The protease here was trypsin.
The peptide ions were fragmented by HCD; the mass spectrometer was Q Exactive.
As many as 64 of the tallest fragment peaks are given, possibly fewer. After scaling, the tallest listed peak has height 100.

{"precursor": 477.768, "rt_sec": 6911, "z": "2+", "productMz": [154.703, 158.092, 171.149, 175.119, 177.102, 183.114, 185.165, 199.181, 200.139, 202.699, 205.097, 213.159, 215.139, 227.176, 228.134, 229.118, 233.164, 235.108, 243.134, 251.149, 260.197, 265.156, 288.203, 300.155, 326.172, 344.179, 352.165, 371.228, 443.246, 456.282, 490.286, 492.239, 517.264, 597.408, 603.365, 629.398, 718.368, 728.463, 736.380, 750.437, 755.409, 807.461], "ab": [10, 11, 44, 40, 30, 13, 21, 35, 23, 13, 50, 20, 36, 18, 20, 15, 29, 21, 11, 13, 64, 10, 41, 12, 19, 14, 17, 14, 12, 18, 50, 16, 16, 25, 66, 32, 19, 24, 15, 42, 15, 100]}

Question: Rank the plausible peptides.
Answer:
  FGFLTEIK | almost certain

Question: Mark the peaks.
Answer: 807.461 y7, 603.365 y5, 260.197 y2, 205.097 b2, 490.286 y4, 750.437 y6, 177.102 a2, 326.172 internal-LTE-H2O, 352.165 b3, 344.179 internal-LTE, 371.228 y3-H2O

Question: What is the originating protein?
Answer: NAD kinase (nadK, O67055), residues 84 to 91.

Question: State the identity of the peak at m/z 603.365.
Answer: Identity of m/z 603.365: y5 - the last 5 residues (LTEIK), charge 1+.

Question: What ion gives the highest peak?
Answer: Identity of m/z 807.461: y7 - the last 7 residues (GFLTEIK), charge 1+.

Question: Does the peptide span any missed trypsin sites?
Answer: No missed cleavages.